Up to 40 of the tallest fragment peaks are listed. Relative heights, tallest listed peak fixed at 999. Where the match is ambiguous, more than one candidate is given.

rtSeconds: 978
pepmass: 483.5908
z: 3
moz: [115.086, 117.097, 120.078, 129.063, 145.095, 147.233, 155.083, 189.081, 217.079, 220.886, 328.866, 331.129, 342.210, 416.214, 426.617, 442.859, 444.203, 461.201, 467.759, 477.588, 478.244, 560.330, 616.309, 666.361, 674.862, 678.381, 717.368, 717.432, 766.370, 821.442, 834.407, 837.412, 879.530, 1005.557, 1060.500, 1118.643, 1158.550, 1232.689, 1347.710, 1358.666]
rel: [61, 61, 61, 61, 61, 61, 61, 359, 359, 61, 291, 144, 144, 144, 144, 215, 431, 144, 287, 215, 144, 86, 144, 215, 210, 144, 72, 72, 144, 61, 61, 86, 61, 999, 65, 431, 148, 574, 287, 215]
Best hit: TDNLAISAQGFRR (prob. 99%)
Modifications: none | Chemical formula: C61H101N21O20 | Theoretical neutral mass: 1447.7532 Da | Mass error: -1.8 ppm | Matched intensity: 54% | Bond coverage: 6 of 12 | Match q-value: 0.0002 | Neutral mass: 1447.751 Da | Stretches of unproven order: S7-R13
Fragment annotation: 821.442 -> y7, 467.759 -> y8(2+), 1005.557 -> y9, 1118.643 -> y10, 1232.689 -> y11, 1347.710 -> y12, 217.079 -> b2, 331.129 -> b3, 444.203 -> b4, 717.368 -> y6-17, 416.214 -> a4, 477.588 -> p-18(3+), 120.078 -> imm F

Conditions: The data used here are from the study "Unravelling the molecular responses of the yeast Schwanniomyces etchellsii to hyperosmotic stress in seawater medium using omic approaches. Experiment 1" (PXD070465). Experimental condition: organism: Schwanniomyces etchellsii; strain: CECT 11406; material: yeast cells. Proteolytic enzyme: trypsin. Spectra were acquired on TripleTOF 6600+.